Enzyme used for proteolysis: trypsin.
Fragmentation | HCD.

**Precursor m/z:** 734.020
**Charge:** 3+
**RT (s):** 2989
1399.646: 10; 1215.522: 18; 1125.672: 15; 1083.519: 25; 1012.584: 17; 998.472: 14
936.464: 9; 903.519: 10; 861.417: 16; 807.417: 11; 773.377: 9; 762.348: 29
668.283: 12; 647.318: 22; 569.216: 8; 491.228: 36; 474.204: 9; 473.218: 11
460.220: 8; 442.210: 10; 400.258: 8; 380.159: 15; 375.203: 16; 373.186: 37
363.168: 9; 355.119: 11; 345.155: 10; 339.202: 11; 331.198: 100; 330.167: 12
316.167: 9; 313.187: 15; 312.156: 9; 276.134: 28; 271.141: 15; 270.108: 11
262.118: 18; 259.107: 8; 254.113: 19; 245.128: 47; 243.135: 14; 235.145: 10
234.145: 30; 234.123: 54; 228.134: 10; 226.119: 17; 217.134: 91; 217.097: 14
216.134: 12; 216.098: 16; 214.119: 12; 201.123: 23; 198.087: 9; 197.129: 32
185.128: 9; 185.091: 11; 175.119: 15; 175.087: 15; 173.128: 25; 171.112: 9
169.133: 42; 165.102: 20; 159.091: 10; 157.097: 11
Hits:
1. VPFQSLEALGC(+57.02)HVDGVC(+57.02)PSK, probability 99%
Modified residues: carbamidomethylation on C11 and carbamidomethylation on C17; Elemental formula: C95H150N26O30S2; Calculated monoisotopic mass: 2199.0453 Da; Intensity explained: 41%; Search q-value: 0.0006; Order not shown by the fragments: V1-P2, F3-E7, A8-L9, G10-C11, G15-V16, S19-K20
Marked peaks:
* 157.10 = y_3-H2O^2+
* 169.13 = a_2
* 197.13 = b_2
* 216.13 = y_2-H2O
* 234.15 = y_2
* 312.16 = SLE-H2O internal
* 313.19 = y_3-H2O
* 330.17 = SLE internal
* 331.20 = y_3
* 345.16 = FQS-H2O internal
* 355.12 = GC(+57.02)H internal
* 363.17 = FQS internal
* 373.19 = PFQ internal
* 460.22 = PFQS internal
* 473.22 = y_4-H2O
* 474.20 = y_4-NH3
* 491.23 = y_4
* 647.32 = y_6
* 762.35 = y_7
* 861.42 = y_8
* 998.47 = y_9
* 1215.52 = y_11
* 1399.65 = y_13